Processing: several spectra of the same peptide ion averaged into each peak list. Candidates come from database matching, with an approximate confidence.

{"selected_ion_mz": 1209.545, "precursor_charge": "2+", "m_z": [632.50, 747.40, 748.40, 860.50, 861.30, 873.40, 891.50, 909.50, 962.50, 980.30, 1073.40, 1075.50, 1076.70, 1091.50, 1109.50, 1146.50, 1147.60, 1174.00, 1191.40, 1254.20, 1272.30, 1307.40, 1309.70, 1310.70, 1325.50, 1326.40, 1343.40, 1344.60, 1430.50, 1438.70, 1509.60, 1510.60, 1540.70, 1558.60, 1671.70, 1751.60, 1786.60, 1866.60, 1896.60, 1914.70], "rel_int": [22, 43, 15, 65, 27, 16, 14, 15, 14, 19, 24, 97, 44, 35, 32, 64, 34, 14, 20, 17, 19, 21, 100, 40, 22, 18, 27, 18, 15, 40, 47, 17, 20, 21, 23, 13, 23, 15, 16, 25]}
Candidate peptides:
  TSSFEDELAEYASQLDQDEIK - confident
Mods: none | Molecular formula: C103H156N24O43 | Monoisotopic mass: 2417.0758 Da | Share of listed intensity explained: 88%
Assigned peaks: y5+ at 632.50; y6+ at 747.40; y6+ isotope at 748.40; y7+ at 860.50; b8-H2O+ at 891.50; b8+ at 909.50; b9-H2O+ at 962.50; b9+ at 980.30; y9+ at 1075.50; y9+ isotope at 1076.70; b10-H2O+ at 1091.50; b10+ at 1109.50; y10+ at 1146.50; y10+ isotope at 1147.60; b11+ at 1272.30; y11+ at 1309.70; y11+ isotope at 1310.70; b12-H2O+ at 1325.50; b12-H2O+ isotope at 1326.40; b12+ at 1343.40; b12+ isotope at 1344.60; b13+ at 1430.50; y12+ at 1438.70; y13+ at 1509.60; y13+ isotope at 1510.60; b14-H2O+ at 1540.70; b14+ at 1558.60; b15+ at 1671.70; y15+ at 1751.60; b16+ at 1786.60; y16+ at 1866.60; b17-H2O+ at 1896.60; b17+ at 1914.70

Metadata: Material from Schizosaccharomyces pombe was analysed. Fragmentation was done with CID. Expect fragment mass errors of up to 0.5 m/z.